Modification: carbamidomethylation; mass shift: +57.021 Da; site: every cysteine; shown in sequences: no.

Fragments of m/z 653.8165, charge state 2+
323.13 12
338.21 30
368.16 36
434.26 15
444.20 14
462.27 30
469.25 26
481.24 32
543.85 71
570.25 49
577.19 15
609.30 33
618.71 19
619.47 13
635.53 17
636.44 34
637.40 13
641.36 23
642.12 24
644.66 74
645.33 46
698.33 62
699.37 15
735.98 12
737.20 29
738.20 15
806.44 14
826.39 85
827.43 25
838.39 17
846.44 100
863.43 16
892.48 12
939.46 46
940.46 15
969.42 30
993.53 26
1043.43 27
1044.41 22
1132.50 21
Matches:
- GYFLQQTMYR (confidence 99%)
PTMs: none | Formula: C60H87N15O16S | Calculated monoisotopic mass: 1305.6176 Da | Precursor error: +0.7 ppm | Explained intensity: 55% | Cleavages seen: 8 of 9 | Source protein: Lactoylglutathione lyase (KP509_01G022700, A0A8T2VIW8) | Species: Ceratopteris richardii | Measured neutral mass: 1305.618 Da | Order not fixed by the main ion series: G1-Y2
Fragment assignments: {"y(2)": 338.21, "b(3)": 368.16, "y(3)": 469.25, "b(4)": 481.24, "y(8)²⁺": 543.85, "y(4)": 570.25, "b(5)": 609.30, "precursor-H2O²⁺": 644.66, "y(5)": 698.33, "y(5) 13C": 699.37, "y(6)": 826.39, "y(6) 13C": 827.43, "b(7)": 838.39, "y(7)": 939.46, "y(7) 13C": 940.46, "b(8)": 969.42, "b(9)": 1132.50}

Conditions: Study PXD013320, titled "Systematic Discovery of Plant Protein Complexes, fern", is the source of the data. Organism: Ceratopteris richardii. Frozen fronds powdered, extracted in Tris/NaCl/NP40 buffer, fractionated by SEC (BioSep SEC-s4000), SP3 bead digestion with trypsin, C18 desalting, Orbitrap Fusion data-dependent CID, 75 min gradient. Digest: trypsin. The instrument used was Orbitrap Fusion. Low-resolution MS/MS; allow 0.5 m/z on fragment masses.